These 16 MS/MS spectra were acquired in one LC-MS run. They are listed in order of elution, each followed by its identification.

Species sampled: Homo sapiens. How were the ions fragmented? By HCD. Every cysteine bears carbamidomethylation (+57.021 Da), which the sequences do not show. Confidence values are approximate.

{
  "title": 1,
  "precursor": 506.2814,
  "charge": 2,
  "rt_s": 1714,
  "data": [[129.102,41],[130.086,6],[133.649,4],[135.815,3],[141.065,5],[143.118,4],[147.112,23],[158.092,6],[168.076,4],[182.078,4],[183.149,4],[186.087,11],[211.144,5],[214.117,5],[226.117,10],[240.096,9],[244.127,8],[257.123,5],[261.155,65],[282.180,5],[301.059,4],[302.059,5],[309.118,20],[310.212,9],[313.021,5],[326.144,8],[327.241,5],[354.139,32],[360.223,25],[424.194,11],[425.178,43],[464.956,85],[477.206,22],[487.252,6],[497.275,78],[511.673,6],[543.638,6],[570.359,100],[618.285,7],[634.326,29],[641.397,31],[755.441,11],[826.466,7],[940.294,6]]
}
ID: QGANAPLVNK - 0.99
Matched intensity: 72%
Source protein: Thioredoxin domain-containing protein 3 (NME8, Q8N427)
Neutral mass: 1010.548 Da
Annotated peaks: 129.102 (y1-H2O), 130.086 (y1-NH3), 147.112 (y1), 158.092 (a2), 168.076 (b2-H2O), 183.149 (internal-PL-CO), 186.087 (b2), 211.144 (internal-PL), 214.117 (internal-VN), 240.096 (b3-NH3), 244.127 (y2-NH3), 257.123 (b3), 261.155 (y2), 282.180 (internal-APL), 310.212 (internal-PLV), 354.139 (b4-NH3), 360.223 (y3), 424.194 (b5-H2O), 425.178 (b5-NH3), 497.275 (prec-H2O^2), 570.359 (y5), 634.326 (b7-H2O), 641.397 (y6), 755.441 (y7)

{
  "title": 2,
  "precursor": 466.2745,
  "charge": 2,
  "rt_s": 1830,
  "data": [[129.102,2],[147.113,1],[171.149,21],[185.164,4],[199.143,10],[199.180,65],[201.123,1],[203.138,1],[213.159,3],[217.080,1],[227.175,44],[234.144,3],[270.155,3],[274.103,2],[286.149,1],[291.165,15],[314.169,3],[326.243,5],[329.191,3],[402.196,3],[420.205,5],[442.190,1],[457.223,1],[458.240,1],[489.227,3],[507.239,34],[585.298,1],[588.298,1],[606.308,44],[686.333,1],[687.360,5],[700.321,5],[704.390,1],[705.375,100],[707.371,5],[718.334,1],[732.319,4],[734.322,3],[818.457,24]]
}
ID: ILVVSQ(+0.98)GSK - 0.99
Matched intensity: 91%
Source protein: Thioredoxin domain-containing protein 3 (NME8, Q8N427)
Neutral mass: 930.534 Da
Annotated peaks: 129.102 (y1-H2O), 147.113 (y1), 171.149 (internal-VV-CO), 185.164 (internal-LV-CO), 199.143 (internal-VV), 199.180 (a2), 213.159 (internal-LV), 217.080 (internal-SQ(+0.98)), 227.175 (b2), 234.144 (y2), 274.103 (internal-SQ(+0.98)G), 291.165 (y3), 326.243 (b3), 402.196 (y4-H2O), 420.205 (y4), 489.227 (y5-H2O), 507.239 (y5), 588.298 (y6-H2O), 606.308 (y6), 687.360 (y7-H2O), 705.375 (y7), 818.457 (y8)

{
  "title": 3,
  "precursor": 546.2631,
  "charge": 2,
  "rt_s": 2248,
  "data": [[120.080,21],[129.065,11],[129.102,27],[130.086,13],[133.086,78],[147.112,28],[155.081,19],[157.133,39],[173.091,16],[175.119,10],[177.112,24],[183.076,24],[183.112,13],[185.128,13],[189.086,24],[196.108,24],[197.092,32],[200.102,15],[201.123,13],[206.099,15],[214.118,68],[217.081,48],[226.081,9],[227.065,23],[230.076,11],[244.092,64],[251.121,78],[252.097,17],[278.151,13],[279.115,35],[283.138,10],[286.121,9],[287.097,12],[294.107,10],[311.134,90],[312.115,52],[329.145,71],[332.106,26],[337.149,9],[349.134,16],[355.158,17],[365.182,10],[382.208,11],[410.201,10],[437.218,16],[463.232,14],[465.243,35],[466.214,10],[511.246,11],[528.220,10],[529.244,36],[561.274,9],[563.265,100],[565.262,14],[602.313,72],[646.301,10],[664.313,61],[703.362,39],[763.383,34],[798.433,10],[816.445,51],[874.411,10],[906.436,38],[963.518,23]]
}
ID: EAQVTPGMMK - 0.99
Matched intensity: 34%
Source protein: Thioredoxin domain-containing protein 3 (NME8, Q8N427)
Neutral mass: 1090.512 Da
Annotated peaks: 129.102 (y1-H2O), 130.086 (y1-NH3), 147.112 (y1), 173.091 (a2), 183.076 (b2-H2O), 278.151 (y2), 286.121 (internal-PGM), 311.134 (b3-H2O), 312.115 (b3-NH3), 329.145 (b3), 410.201 (b4-H2O), 437.218 (y8-H2O^2), 466.214 (y4), 511.246 (b5-H2O), 563.265 (y5), 646.301 (y6-H2O), 664.313 (y6), 763.383 (y7), 874.411 (y8-NH3)

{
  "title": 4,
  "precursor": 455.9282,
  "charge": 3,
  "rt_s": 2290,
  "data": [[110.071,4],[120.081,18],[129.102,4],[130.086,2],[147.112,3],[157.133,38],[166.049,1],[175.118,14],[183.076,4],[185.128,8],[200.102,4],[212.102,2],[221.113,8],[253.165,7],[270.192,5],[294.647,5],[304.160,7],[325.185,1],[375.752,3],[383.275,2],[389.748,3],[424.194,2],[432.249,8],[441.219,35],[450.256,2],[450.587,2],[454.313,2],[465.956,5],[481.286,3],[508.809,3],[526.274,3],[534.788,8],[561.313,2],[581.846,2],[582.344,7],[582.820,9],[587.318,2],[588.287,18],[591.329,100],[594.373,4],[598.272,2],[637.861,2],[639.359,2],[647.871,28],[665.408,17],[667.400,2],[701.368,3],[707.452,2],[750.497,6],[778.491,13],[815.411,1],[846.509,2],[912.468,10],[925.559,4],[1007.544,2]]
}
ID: ALLRPNLFHER - 0.99
Matched intensity: 86%
Source protein: Thioredoxin domain-containing protein 3 (NME8, Q8N427)
Neutral mass: 1364.763 Da
Annotated peaks: 110.071 (imm H), 120.081 (imm F), 157.133 (a2), 175.118 (y1), 185.128 (b2), 212.102 (internal-PN), 221.113 (y3^2), 270.192 (internal-LR), 294.647 (y4^2), 304.160 (y2), 325.185 (internal-PNL), 383.275 (internal-LLR), 389.748 (b7^2), 424.194 (y3-NH3), 432.249 (y10^3), 441.219 (y3), 450.256 (prec-NH3^3), 450.587 (prec-NH3^3+i), 454.313 (b4), 481.286 (internal-LRPN), 526.274 (y8-NH3^2), 534.788 (y8^2), 582.820 (y9-NH3^2), 588.287 (y4), 591.329 (y9^2), 639.359 (y10-NH3^2), 647.871 (y10^2), 665.408 (b6), 701.368 (y5), 750.497 (a7), 778.491 (b7), 815.411 (y6), 912.468 (y7), 925.559 (b8)

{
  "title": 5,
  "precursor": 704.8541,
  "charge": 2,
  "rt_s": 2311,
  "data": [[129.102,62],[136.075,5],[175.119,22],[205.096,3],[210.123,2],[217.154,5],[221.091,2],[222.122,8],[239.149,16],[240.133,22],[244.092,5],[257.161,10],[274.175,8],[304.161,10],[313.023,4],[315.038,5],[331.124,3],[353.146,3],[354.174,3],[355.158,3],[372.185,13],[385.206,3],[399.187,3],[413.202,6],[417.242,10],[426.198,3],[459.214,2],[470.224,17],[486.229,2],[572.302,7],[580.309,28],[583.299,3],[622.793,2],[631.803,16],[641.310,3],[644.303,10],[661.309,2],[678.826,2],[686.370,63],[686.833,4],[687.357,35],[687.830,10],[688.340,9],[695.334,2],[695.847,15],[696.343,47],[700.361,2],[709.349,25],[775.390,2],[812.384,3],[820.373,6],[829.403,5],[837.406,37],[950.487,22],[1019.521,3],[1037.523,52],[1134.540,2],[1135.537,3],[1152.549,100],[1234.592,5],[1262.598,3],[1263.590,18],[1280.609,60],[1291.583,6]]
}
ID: KQDSLQEYLER - 0.99
Matched intensity: 66%
Source protein: Thioredoxin domain-containing protein 3 (NME8, Q8N427)
Neutral mass: 1407.694 Da
Annotated peaks: 136.075 (imm Y), 175.119 (y1), 239.149 (b2-H2O), 240.133 (b2-NH3), 244.092 (internal-QD), 257.161 (b2), 304.161 (y2), 331.124 (internal-QDS), 354.174 (b3-H2O), 355.158 (b3-NH3), 372.185 (b3), 417.242 (y3), 459.214 (b4), 572.302 (b5), 580.309 (y4), 631.803 (y10-H2O^2), 695.847 (prec-H2O^2), 696.343 (prec-NH3^2), 700.361 (b6), 709.349 (y5), 820.373 (y6-NH3), 829.403 (b7), 837.406 (y6), 950.487 (y7), 1019.521 (y8-H2O), 1037.523 (y8), 1134.540 (y9-H2O), 1135.537 (y9-H2O+i), 1152.549 (y9), 1234.592 (b10), 1262.598 (y10-H2O), 1263.590 (y10-NH3), 1280.609 (y10)

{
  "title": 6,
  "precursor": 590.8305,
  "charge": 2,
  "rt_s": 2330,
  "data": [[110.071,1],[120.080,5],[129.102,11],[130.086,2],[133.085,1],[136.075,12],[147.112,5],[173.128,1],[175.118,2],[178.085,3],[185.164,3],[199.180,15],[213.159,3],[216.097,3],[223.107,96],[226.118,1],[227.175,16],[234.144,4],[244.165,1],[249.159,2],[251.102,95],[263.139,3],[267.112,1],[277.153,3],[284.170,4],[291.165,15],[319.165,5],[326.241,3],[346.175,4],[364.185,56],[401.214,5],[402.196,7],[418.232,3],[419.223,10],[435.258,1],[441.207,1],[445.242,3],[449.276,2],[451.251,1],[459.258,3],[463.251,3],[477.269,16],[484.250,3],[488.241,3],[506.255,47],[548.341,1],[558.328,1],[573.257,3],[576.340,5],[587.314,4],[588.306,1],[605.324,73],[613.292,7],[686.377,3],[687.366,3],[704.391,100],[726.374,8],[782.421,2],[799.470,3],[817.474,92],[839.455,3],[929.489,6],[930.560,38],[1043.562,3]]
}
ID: SYILVVSQGSK - 0.99
Matched intensity: 91%
Source protein: Thioredoxin domain-containing protein 3 (NME8, Q8N427)
Neutral mass: 1179.646 Da
Annotated peaks: 129.102 (y1-H2O), 130.086 (y1-NH3), 136.075 (imm Y), 147.112 (y1), 185.164 (internal-LV-CO), 199.180 (internal-IL-CO), 213.159 (internal-LV), 216.097 (internal-SQ), 223.107 (a2), 227.175 (internal-IL), 234.144 (y2), 249.159 (internal-YI-CO), 251.102 (b2), 277.153 (internal-YI), 291.165 (y3), 326.241 (internal-ILV), 346.175 (b3-H2O), 364.185 (b3), 401.214 (y4-H2O), 402.196 (y4-NH3), 419.223 (y4), 449.276 (a4), 459.258 (b4-H2O), 477.269 (b4), 488.241 (y5-H2O), 506.255 (y5), 548.341 (a5), 558.328 (b5-H2O), 576.340 (b5), 587.314 (y6-H2O), 605.324 (y6), 686.377 (y7-H2O), 687.366 (y7-NH3), 704.391 (y7), 799.470 (y8-H2O), 817.474 (y8), 930.560 (y9)

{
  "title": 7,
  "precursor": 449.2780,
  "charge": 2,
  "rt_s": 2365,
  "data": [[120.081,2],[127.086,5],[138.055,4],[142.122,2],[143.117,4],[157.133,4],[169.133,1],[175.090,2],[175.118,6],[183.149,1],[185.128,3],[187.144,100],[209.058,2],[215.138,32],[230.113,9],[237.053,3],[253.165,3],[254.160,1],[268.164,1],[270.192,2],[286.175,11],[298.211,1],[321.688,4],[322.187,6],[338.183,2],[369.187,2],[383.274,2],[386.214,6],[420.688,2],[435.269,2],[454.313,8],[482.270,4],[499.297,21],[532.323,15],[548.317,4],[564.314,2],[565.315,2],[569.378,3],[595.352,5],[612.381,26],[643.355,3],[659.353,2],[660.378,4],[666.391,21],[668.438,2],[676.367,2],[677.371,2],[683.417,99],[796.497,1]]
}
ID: TLALLRPN - 0.99
Matched intensity: 80%
Source protein: Thioredoxin domain-containing protein 3 (NME8, Q8N427)
Neutral mass: 896.541 Da
Annotated peaks: 157.133 (internal-LA-CO), 185.128 (internal-LA), 187.144 (a2), 215.138 (b2), 230.113 (y2), 254.160 (internal-RP), 268.164 (b3-H2O), 270.192 (internal-LR), 286.175 (b3), 298.211 (internal-LAL), 369.187 (y3-NH3), 383.274 (internal-LLR), 386.214 (y3), 454.313 (internal-ALLR), 482.270 (y4-NH3), 499.297 (y4), 595.352 (y5-NH3), 612.381 (y5), 666.391 (y6-NH3), 668.438 (b6), 683.417 (y6), 796.497 (y7)

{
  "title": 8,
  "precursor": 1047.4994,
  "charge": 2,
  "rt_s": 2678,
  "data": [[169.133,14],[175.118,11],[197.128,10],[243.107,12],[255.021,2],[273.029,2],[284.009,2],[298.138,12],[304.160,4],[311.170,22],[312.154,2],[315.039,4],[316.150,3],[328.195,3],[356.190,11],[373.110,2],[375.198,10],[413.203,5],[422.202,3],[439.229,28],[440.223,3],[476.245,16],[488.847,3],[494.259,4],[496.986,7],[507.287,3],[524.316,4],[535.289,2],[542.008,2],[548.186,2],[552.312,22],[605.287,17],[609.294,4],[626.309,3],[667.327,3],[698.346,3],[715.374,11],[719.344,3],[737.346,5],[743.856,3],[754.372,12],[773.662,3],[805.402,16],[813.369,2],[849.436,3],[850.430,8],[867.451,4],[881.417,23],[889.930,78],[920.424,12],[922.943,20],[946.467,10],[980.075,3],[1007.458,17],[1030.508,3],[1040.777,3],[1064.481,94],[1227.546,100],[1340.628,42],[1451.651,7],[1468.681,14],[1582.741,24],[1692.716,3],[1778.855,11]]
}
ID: DSLPVNQLYGSDSLETAER - 0.99
Matched intensity: 89%
Source protein: Thioredoxin domain-containing protein 3 (NME8, Q8N427)
Neutral mass: 2092.984 Da
Annotated peaks: 169.133 (internal-PV-CO), 175.118 (y1), 197.128 (internal-PV), 243.107 (internal-NQ), 298.138 (b3-H2O), 304.160 (y2), 311.170 (internal-PVN), 316.150 (b3), 356.190 (internal-NQL), 375.198 (y3), 413.203 (b4), 439.229 (internal-PVNQ), 476.245 (y4), 494.259 (b5-H2O), 552.312 (internal-PVNQL), 605.287 (y5), 609.294 (b6-NH3), 626.309 (b6), 715.374 (internal-PVNQLY), 737.346 (b7-NH3), 754.372 (b7), 805.402 (y7), 849.436 (b8-H2O), 850.430 (b8-NH3), 867.451 (b8), 881.417 (y16-NH3^2), 889.930 (y16^2), 920.424 (y8), 946.467 (y17^2), 1007.458 (y9), 1030.508 (b9), 1064.481 (y10), 1227.546 (y11), 1340.628 (y12), 1451.651 (y13-NH3), 1468.681 (y13), 1582.741 (y14), 1778.855 (y16)

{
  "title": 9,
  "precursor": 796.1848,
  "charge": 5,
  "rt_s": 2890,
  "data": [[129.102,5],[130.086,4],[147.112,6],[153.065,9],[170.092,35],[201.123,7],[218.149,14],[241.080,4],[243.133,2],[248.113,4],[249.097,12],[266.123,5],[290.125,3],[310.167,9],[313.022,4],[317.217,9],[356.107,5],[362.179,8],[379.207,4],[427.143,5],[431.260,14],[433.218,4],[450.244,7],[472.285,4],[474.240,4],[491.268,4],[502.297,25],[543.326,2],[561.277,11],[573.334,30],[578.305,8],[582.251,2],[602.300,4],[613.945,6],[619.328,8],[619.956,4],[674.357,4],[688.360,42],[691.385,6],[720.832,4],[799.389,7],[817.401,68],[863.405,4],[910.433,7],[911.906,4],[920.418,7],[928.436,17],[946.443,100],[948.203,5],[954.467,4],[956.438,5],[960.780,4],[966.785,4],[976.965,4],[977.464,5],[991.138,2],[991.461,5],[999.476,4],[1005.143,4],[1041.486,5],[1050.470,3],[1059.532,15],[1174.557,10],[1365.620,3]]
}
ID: GMMKNKQDSLQEYLERQHLAQLCDIEEDAANVAK with an M+1 precursor - 0.85
Matched intensity: 61%
Source protein: Thioredoxin domain-containing protein 3 (NME8, Q8N427)
Neutral mass: 3975.888 Da (M+1 peak)
Annotated peaks: 129.102 (y1-H2O), 130.086 (y1-NH3), 147.112 (y1), 201.123 (y2-NH3), 218.149 (y2), 243.133 (internal-LE), 266.123 (internal-QH), 317.217 (y3), 379.207 (internal-QHL), 431.260 (y4), 450.244 (internal-QHLA), 502.297 (y5), 573.334 (y6), 688.360 (y7), 799.389 (y8-H2O), 817.401 (y8), 928.436 (y9-H2O), 946.443 (y9), 1059.532 (y10), 1174.557 (y11)

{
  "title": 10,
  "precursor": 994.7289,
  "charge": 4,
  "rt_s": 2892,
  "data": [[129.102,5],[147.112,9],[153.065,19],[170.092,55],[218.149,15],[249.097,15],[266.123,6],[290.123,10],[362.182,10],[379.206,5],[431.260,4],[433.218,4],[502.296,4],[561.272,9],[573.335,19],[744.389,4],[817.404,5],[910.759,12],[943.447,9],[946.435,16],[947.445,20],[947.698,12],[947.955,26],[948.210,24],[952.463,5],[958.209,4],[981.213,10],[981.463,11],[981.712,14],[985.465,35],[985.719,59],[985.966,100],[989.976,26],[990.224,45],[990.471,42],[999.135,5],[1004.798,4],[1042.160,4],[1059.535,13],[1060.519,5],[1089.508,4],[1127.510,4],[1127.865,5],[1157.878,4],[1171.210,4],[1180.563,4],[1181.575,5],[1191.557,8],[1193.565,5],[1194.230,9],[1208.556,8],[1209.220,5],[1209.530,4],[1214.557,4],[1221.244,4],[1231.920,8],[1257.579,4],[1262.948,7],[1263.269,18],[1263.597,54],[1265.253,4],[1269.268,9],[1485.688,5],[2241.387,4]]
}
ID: GMMKNKQDSLQEYLERQHLAQLCDIEEDAANVAK - 0.90
Matched intensity: 29%
Source protein: Thioredoxin domain-containing protein 3 (NME8, Q8N427)
Neutral mass: 3974.886 Da
Annotated peaks: 129.102 (y1-H2O), 147.112 (y1), 218.149 (y2), 379.206 (internal-QHL), 431.260 (y4), 502.296 (y5), 573.335 (y6), 817.404 (y8), 946.435 (y9), 990.224 (prec-H2O^4), 990.471 (prec-NH3^4), 1059.535 (y10), 1263.269 (y32^3), 1263.597 (y32^3+i)

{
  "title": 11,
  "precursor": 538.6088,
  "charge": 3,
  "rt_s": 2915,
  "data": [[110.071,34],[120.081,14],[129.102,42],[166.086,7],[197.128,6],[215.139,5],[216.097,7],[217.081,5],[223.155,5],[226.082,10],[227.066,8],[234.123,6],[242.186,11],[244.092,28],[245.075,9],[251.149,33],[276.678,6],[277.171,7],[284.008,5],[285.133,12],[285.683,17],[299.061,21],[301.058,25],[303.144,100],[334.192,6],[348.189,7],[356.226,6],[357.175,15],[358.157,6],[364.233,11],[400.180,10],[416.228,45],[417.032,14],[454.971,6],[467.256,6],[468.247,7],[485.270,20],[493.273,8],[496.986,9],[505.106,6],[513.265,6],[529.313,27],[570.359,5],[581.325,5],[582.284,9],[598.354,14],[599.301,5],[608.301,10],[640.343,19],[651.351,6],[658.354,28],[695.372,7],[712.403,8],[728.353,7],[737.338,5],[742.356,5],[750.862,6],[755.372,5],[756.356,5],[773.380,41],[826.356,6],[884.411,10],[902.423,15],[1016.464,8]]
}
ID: LKNELNEDEILHF - 0.99
Matched intensity: 71%
Source protein: Thioredoxin domain-containing protein 3 (NME8, Q8N427)
Neutral mass: 1612.805 Da
Annotated peaks: 110.071 (imm H), 120.081 (imm F), 166.086 (y1), 216.097 (internal-NE-CO), 217.081 (internal-ED-CO), 223.155 (internal-LH-CO), 226.082 (internal-NE-H2O), 227.066 (internal-ED-H2O), 242.186 (b2), 244.092 (internal-NE), 245.075 (internal-ED), 251.149 (internal-LH), 285.133 (y2-H2O), 303.144 (y2), 348.189 (b6-NH3^2), 356.226 (b3), 357.175 (internal-NEL), 358.157 (internal-DEI), 364.233 (internal-ILH), 416.228 (y3), 467.256 (b4-H2O), 468.247 (b4-NH3), 485.270 (b4), 493.273 (internal-EILH), 529.313 (y4), 570.359 (a5), 581.325 (b5-NH3), 598.354 (b5), 640.343 (y5-H2O), 658.354 (y5), 695.372 (b6-NH3), 742.356 (y12-NH3^2), 750.862 (y12^2), 755.372 (y6-H2O), 773.380 (y6), 884.411 (y7-H2O), 902.423 (y7), 1016.464 (y8)

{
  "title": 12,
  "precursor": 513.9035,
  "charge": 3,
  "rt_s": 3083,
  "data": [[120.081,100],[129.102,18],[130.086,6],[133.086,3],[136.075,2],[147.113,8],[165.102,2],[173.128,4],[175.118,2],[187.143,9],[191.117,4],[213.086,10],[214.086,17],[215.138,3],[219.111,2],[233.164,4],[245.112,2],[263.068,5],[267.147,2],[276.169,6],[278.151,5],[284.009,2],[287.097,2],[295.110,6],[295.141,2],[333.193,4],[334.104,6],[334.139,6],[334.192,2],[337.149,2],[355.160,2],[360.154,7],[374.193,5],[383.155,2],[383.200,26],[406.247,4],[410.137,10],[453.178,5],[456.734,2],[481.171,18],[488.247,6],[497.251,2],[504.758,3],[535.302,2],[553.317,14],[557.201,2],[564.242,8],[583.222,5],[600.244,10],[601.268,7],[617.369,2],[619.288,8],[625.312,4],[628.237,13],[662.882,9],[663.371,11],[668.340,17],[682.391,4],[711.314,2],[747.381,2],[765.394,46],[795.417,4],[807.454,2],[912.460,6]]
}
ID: FM(+15.99)DAFFPDFKKM - 0.99
Matched intensity: 69%
Source protein: Thioredoxin domain-containing protein 3 (NME8, Q8N427)
Neutral mass: 1538.689 Da
Annotated peaks: 120.081 (imm F), 191.117 (internal-AF-CO), 213.086 (internal-PD), 219.111 (internal-AF), 263.068 (internal-M(+15.99)D), 267.147 (internal-FF-CO), 276.169 (internal-FK), 278.151 (y2), 295.110 (b2), 295.141 (internal-FF), 334.104 (internal-M(+15.99)DA), 334.139 (internal-DAF), 360.154 (internal-FPD), 374.193 (y6-H2O^2), 383.200 (y6^2), 406.247 (y3), 410.137 (b3), 453.178 (a4), 456.734 (y7^2), 481.171 (b4), 488.247 (internal-PDFK), 535.302 (y4-H2O), 553.317 (y4), 564.242 (b5-CH4SO), 600.244 (a5), 628.237 (b5), 668.340 (y5), 711.314 (b6-CH4SO), 747.381 (y6-H2O), 765.394 (y6), 912.460 (y7)

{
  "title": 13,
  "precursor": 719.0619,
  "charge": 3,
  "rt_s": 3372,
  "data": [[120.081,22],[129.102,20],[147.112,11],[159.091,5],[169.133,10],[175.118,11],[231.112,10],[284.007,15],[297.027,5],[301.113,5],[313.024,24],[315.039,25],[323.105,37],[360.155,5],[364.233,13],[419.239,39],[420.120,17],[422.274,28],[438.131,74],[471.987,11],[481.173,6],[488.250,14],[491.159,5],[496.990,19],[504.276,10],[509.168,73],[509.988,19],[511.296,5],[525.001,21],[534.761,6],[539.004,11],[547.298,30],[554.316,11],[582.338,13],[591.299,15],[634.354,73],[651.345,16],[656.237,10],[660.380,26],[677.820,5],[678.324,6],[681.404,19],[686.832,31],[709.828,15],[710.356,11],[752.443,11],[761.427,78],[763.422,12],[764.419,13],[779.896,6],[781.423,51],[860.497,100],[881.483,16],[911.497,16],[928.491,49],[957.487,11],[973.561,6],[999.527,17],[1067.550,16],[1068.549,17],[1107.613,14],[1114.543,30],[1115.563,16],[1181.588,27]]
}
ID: ILHFAVAEADNIVTLQPFR with an M+1 precursor - 0.90
Matched intensity: 34%
Source protein: Thioredoxin domain-containing protein 3 (NME8, Q8N427)
Neutral mass: 2154.164 Da (M+1 peak)
Annotated peaks: 120.081 (imm F), 175.118 (y1), 301.113 (internal-ADN), 364.233 (b3), 419.239 (y3), 511.296 (b4), 547.298 (y4), 582.338 (b5), 591.299 (b11^2), 660.380 (y5), 681.404 (b6), 752.443 (b7), 761.427 (y6), 860.497 (y7), 881.483 (b8), 1067.550 (b10), 1068.549 (b10+i), 1181.588 (b11)

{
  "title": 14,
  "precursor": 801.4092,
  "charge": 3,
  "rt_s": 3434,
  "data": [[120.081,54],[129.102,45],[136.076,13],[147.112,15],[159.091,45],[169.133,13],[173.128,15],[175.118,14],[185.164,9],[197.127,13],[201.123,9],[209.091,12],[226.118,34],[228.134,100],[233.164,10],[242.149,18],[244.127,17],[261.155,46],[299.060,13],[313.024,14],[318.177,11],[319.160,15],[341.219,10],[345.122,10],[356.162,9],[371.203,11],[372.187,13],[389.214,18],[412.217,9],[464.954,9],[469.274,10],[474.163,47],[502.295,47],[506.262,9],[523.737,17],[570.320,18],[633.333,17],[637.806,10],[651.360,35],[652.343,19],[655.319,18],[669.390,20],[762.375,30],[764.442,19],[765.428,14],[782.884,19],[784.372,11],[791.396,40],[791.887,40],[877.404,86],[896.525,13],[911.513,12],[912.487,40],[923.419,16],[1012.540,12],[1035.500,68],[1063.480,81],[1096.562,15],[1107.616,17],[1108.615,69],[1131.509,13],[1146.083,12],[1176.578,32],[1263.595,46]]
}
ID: VQLQTVINNQSLWDEMLQNK with an M+1 precursor - 0.90
Matched intensity: 49%
Source protein: Thioredoxin domain-containing protein 3 (NME8, Q8N427)
Neutral mass: 2401.206 Da (M+1 peak)
Annotated peaks: 129.102 (y1-H2O), 147.112 (y1), 159.091 (imm W), 173.128 (internal-TV-CO), 201.123 (internal-TV), 228.134 (b2), 242.149 (internal-QL), 244.127 (y2-NH3), 261.155 (y2), 341.219 (b3), 371.203 (y3-H2O), 372.187 (y3-NH3), 389.214 (y3), 469.274 (b4), 502.295 (y4), 523.737 (y8-NH3^2), 570.320 (b5), 633.333 (y5), 669.390 (b6), 762.375 (y6), 877.404 (y7), 896.525 (b8), 1063.480 (y8), 1176.578 (y9), 1263.595 (y10)

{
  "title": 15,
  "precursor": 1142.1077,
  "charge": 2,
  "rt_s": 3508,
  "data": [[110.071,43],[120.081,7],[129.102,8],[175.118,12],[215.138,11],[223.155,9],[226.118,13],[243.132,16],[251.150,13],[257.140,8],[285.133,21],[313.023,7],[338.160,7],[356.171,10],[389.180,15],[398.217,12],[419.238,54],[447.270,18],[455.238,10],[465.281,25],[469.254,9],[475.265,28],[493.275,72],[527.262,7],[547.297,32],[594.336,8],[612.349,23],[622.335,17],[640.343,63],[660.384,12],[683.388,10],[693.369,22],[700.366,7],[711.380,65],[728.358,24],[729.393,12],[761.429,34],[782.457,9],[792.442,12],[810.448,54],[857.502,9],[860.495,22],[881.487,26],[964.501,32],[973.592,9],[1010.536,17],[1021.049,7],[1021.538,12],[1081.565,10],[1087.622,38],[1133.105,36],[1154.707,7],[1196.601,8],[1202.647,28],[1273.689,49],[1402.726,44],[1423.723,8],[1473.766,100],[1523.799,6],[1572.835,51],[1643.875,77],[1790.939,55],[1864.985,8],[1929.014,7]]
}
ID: EILHFAVAEADNIVTLQPFR - 0.99
Matched intensity: 90%
Source protein: Thioredoxin domain-containing protein 3 (NME8, Q8N427)
Neutral mass: 2282.201 Da
Annotated peaks: 110.071 (imm H), 120.081 (imm F), 175.118 (y1), 215.138 (a2), 223.155 (internal-LH-CO), 226.118 (internal-QP), 243.132 (b2), 251.150 (internal-LH), 257.140 (internal-HF-CO), 285.133 (internal-HF), 356.171 (internal-HFA), 398.217 (internal-LHF), 419.238 (y3), 455.238 (internal-HFAV), 465.281 (a4), 469.254 (internal-LHFA), 475.265 (b4-H2O), 493.275 (b4), 547.297 (y4), 612.349 (a5), 622.335 (b5-H2O), 640.343 (b5), 660.384 (y5), 683.388 (a6), 693.369 (b6-H2O), 711.380 (b6), 761.429 (y6), 782.457 (a7), 792.442 (b7-H2O), 810.448 (b7), 860.495 (y7), 881.487 (b8), 964.501 (y17^2), 973.592 (y8), 1010.536 (b9), 1021.049 (y18^2), 1081.565 (b10), 1087.622 (y9), 1133.105 (prec-H2O^2), 1196.601 (b11), 1202.647 (y10), 1273.689 (y11), 1402.726 (y12), 1423.723 (b13), 1473.766 (y13), 1572.835 (y14), 1643.875 (y15), 1790.939 (y16), 1864.985 (b17)

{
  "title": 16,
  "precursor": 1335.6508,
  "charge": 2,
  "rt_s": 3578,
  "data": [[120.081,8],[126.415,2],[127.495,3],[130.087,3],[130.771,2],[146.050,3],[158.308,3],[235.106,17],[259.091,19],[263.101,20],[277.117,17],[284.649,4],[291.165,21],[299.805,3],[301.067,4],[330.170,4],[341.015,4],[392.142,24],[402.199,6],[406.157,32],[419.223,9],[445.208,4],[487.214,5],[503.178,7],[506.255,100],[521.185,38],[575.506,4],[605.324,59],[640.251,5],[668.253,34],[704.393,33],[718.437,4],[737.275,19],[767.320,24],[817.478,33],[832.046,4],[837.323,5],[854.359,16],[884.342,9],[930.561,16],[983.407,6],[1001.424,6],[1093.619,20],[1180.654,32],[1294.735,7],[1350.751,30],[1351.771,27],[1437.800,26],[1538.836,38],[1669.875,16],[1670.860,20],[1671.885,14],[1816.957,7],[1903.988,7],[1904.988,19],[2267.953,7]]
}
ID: DFEEFVSFMTSGLSYILVVSQGSK - 0.99
Matched intensity: 80%
Source protein: Thioredoxin domain-containing protein 3 (NME8, Q8N427)
Neutral mass: 2669.287 Da
Annotated peaks: 120.081 (imm F), 130.087 (y1-NH3), 235.106 (a2), 259.091 (internal-EE), 263.101 (b2), 277.117 (internal-FE), 291.165 (y3), 392.142 (b3), 402.199 (y4-NH3), 406.157 (internal-FEE), 419.223 (y4), 503.178 (b4-H2O), 506.255 (y5), 521.185 (b4), 605.324 (y6), 668.253 (b5), 704.393 (y7), 767.320 (b6), 817.478 (y8), 854.359 (b7), 930.561 (y9), 983.407 (b8-H2O), 1001.424 (b8), 1093.619 (y10), 1180.654 (y11), 1350.751 (y13), 1437.800 (y14), 1538.836 (y15), 1669.875 (y16), 1816.957 (y17), 1903.988 (y18)